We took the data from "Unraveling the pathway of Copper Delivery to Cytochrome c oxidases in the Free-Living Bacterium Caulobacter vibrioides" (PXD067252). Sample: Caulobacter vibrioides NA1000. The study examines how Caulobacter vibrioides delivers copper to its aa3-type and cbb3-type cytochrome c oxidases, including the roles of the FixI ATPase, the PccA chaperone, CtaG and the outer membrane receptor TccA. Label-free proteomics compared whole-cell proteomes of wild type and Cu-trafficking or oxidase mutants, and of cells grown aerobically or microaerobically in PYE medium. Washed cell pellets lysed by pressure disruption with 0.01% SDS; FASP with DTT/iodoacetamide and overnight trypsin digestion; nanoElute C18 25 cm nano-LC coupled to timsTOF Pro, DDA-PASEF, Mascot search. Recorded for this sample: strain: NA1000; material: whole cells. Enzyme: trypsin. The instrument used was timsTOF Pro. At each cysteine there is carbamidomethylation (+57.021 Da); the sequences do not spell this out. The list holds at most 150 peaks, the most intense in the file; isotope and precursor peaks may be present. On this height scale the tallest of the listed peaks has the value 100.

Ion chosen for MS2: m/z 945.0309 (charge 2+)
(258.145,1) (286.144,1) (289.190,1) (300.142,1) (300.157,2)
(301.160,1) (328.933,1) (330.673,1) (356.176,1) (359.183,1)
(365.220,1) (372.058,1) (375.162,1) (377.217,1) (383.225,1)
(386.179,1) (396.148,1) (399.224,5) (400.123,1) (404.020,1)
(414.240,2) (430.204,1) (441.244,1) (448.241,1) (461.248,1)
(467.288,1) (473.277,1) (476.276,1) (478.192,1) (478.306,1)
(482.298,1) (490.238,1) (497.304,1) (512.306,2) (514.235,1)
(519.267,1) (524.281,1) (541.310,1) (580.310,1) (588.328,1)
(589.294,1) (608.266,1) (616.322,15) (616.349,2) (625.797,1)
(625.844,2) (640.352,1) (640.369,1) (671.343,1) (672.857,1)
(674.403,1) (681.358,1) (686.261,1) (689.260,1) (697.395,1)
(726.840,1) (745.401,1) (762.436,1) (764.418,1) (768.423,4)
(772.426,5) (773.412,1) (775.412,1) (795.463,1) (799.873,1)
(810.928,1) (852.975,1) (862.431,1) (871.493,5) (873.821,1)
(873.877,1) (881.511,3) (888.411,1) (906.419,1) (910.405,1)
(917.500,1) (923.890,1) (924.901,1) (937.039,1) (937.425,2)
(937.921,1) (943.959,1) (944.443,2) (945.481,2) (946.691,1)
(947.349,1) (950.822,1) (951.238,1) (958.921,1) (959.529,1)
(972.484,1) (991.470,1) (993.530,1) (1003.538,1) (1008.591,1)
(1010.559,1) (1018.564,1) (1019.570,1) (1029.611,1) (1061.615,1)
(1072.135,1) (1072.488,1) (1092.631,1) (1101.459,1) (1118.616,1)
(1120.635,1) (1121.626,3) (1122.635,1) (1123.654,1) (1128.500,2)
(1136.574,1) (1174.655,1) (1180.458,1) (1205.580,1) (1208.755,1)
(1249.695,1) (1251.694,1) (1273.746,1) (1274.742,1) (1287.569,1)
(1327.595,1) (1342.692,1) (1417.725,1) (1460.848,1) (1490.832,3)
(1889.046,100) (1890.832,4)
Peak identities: 448.241 y4+; 519.267 y5+; 616.322 y6+; 772.426 y8+; 871.493 y9+; 1121.626 y11+; 1249.695 y12+; 1490.832 y14+; 795.463 y15++; 852.975 y16++; 300.157 b3+; 399.224 b4+; 512.306 b5+; 640.369 b6+; 768.423 b7+; 881.511 b8+; 1018.564 b9+; 1174.655 b11+; 1273.746 b12+; 258.145 y2-H2O+; 697.395 y7-H2O+; 616.349 y12-H2O++; 1889.046 prec+; 301.160 b3+ isotope; 1019.570 b9+ isotope; 1122.635 y11+ isotope; 1274.742 b12+ isotope
Putative IDs: {"AIDVIQQLHVGVPAATEK": "99%"}
PTMs: none; Share of listed intensity explained: 69%; Backbone bonds with an ion: 13 of 17; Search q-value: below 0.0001; Taxon: Caulobacter vibrioides